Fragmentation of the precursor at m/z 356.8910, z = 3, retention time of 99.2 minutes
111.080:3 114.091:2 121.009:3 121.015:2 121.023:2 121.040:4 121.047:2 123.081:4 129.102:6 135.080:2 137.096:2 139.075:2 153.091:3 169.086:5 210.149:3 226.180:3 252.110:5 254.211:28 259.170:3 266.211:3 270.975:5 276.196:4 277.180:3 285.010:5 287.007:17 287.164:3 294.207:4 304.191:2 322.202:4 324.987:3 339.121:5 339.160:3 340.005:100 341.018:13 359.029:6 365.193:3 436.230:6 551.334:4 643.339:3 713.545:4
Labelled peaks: 114.091 y(1)-H2O+, 252.110 b(2)+, 365.193 b(3)+, 436.230 b(4)+
Best hit: NHLALIFKI, probability 80%
Neutral mass: 1067.651 Da

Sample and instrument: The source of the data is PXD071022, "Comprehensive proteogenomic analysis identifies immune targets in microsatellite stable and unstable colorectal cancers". Sample from Homo sapiens. Sample conditions: material: primary tumor tissue (colon); clinical group: colorectal adenocarcinoma; extract: HLA class I peptides (W6/32 immunoprecipitation). These peptides were analyzed without prior protease digestion. What were the spectra measured on? Orbitrap Ascend.